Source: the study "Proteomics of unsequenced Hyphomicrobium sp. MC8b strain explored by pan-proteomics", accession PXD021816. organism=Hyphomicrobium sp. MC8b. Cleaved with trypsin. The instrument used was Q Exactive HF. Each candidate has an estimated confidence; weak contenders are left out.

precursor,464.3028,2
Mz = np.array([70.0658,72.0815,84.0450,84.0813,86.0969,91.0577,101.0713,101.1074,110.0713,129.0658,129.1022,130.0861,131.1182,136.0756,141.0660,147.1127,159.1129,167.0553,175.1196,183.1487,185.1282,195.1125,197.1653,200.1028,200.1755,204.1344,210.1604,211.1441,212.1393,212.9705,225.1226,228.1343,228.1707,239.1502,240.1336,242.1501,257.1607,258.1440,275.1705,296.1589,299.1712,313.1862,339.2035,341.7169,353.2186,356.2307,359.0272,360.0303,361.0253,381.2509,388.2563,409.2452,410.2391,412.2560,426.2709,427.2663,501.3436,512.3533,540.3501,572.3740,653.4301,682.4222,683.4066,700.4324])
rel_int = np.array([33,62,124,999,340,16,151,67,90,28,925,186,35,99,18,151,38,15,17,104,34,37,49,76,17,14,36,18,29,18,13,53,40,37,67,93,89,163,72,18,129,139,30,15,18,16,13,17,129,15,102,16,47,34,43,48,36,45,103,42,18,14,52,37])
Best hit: KVQAILQK
Confidence: 99%
Alternatives: none found
Elemental formula: C42H78N12O11
Calculated monoisotopic mass: 926.5913 Da
Labelled peaks:
mz,ion
147.1127,y1
275.1705,y2
388.2563,y3
501.3436,y4
572.3740,y5
700.4324,y6
228.1707,b2
356.2307,b3
427.2663,b4
540.3501,b5
653.4301,b6
129.1022,y1-H2O
130.0861,y1-NH3
257.1607,y2-H2O
258.1440,y2-NH3
683.4066,y6-NH3
210.1604,b2-H2O
211.1441,b2-NH3
339.2035,b3-NH3
410.2391,b4-NH3
101.1074,a1
200.1755,a2
512.3533,a5
299.1712,int(VQA)
313.1862,int(QAI)
412.2560,int(VQAI)
426.2709,int(QAIL)
72.0815,imm. V
84.0450,imm. Q-NH3
84.0813,imm. K-NH3
86.0969,imm. L/I
101.0713,imm. Q